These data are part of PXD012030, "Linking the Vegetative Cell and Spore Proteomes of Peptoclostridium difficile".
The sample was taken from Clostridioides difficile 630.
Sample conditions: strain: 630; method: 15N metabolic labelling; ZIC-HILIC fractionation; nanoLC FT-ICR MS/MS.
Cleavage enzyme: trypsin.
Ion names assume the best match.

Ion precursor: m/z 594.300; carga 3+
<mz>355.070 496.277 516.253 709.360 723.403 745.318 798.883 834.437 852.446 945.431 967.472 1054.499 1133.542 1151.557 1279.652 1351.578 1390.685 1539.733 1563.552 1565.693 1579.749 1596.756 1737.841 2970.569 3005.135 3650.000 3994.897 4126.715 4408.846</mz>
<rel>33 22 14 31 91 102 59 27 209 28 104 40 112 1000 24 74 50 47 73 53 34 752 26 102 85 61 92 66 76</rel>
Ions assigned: 1151.56 is y10, 1596.76 is y14, 852.45 is y7, 1133.54 is y10-H2O, 967.47 is y8, 723.40 is y6, 798.88 is y14++, 1390.69 is y12-H2O, 1539.73 is y13, 1054.50 is y9, 834.44 is y7-H2O, 1279.65 is y11, 496.28 is y4
Rank 1: ALGMEKPSN[+0.9840]ENISYVK
ID confidence: 99%
PTMs: deamidation on N9 | Formula: C77H125N19O27S | Calculated mass: 1779.8713 Da | Matched intensity: 73% | Bond coverage: 9 of 15 | Source protein: ABC-type transport system, sugar-family extracellular solute-binding protein (CD630_08730, Q18A65) | Location: 321-336 | Species: Clostridioides difficile | Order taken from the database: A1-L2, M4-E5, N11-I12, S13-K16